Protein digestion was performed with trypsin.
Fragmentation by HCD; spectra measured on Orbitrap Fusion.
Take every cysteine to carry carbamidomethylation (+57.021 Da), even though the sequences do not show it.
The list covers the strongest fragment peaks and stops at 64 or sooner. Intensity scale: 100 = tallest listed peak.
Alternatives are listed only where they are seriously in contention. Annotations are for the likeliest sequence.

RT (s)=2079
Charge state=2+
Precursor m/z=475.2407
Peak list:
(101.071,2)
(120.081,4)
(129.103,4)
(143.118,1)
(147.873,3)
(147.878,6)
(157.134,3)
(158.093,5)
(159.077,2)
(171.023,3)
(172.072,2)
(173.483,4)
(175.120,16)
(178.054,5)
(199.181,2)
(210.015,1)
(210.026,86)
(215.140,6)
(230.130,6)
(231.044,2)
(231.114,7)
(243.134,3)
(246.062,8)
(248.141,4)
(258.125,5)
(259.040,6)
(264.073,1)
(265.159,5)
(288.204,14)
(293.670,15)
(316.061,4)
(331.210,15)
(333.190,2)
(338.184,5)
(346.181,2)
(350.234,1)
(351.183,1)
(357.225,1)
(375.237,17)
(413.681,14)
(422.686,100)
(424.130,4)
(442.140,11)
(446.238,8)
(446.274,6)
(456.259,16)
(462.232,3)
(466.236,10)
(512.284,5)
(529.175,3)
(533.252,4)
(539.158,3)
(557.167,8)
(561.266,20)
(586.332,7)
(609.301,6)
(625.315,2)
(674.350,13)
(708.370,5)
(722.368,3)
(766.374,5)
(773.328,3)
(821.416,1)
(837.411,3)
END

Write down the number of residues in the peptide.
It contains 8 residues.

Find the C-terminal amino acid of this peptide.
Arginine (R)

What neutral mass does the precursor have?
The neutral mass is 948.467 Da, from (m/z − 1.00728) × 2.

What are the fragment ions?
a1	101.071
immonium F	120.081
y1-NH3	158.093
y1	175.120
a2	248.141
b2-H2O	258.125
y3	331.210
y4	446.238
precursor-H2O(2+)	466.236
y5	561.266
y6	674.350
y7	821.416

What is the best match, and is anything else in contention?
{"QFIDDGVR": "firm"}

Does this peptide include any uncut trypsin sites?
None were missed.